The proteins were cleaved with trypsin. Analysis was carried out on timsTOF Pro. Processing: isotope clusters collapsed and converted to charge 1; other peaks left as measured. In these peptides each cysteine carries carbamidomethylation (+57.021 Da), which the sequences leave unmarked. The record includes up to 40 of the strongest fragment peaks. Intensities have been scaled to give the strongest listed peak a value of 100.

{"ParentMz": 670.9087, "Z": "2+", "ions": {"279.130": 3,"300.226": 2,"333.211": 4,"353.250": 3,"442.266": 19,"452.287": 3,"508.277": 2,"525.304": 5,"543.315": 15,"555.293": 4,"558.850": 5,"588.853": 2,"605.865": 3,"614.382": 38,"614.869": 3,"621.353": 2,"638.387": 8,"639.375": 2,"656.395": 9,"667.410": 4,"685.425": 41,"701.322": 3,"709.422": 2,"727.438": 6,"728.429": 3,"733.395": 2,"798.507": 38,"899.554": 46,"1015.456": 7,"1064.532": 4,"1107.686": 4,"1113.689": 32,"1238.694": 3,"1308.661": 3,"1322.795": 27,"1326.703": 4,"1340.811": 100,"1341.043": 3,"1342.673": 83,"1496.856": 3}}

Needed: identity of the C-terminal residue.
Lysine, written K.

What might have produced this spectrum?
* INK(+86.04)TIAPALVSK (confidence 90%)

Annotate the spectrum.
ion	m/z
y_3	333.21
y_6	614.38
y_7	685.43
y_8	798.51
y_9	899.55
y_10	1113.69
b_3	442.27
b_4	543.32
b_5	656.40
b_6	727.44
b_10	1107.69
y_7-H2O	667.41
y_11-NH3^2	605.87
b_4-H2O	525.30
b_5-H2O	638.39
b_5-NH3	639.38
b_6-H2O	709.42
b_11-H2O^2	588.85
p	1340.81

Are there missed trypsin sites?
Zero.